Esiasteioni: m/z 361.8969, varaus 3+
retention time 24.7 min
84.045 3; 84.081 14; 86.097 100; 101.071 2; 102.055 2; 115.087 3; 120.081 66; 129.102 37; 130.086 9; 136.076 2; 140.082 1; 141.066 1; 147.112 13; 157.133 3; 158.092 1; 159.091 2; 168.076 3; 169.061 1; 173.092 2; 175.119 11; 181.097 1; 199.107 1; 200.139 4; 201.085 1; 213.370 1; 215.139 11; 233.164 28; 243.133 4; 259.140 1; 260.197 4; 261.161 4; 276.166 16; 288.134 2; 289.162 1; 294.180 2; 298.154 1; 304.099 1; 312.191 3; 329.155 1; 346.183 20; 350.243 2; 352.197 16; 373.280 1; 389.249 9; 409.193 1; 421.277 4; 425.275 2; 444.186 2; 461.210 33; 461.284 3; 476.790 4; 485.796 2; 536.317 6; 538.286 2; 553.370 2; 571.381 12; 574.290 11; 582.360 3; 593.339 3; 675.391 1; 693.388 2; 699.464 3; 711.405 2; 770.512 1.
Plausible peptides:
* IEAAKPTIIK (confidence 99%)
Modifications: none | Theoretical neutral mass: 1082.6699 Da | Precursor mass error: -1.0 ppm | Explained intensity: 46% | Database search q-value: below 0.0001 | Neutral mass: 1082.669 Da | Residues the ladder does not order: P6-T7
Peak labels: imm(L/I) 86.097; y1-H2O+ 129.102; imm(K-NH3) 84.081; y1+ 147.112; y5+ 571.381; a2+ 215.139; y1-NH3+ 130.086; y8++ 421.277; y9-H2O++ 476.790; y2+ 260.197; b2+ 243.133; PTI internal 312.191; imm(E-H2O) 84.045; y6+ 699.464; PTI-H2O internal 294.180; y9++ 485.796; PTII internal 425.275; imm(E) 102.055; y6++ 350.243; b7-H2O+ 693.388; b7+ 711.405; y5-H2O+ 553.370; y3+ 373.280; y7+ 770.512

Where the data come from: The sample derives from Maribacter sp. MAR_2009_72. Sample conditions: strain: MAR_2009_72 (DSM 29384); material: cells; medium: HaHa_100V with 0.3 g/L casamino acids; treatment: galactose; dose: 2 g/L; time: harvest at OD600 0.25. The protein sample was treated with trypsin for digestion. Instrument: Q Exactive HF; fragmentation: HCD.